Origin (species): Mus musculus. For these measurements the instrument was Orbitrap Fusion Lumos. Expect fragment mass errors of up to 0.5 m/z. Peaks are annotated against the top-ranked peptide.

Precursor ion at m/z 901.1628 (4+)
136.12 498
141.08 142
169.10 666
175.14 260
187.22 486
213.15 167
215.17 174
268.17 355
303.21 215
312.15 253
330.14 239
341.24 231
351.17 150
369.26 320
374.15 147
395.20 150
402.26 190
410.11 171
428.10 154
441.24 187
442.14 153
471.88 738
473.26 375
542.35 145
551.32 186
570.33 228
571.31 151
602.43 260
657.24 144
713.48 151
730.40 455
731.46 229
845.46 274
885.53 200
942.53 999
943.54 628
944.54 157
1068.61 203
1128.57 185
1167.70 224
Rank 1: unknown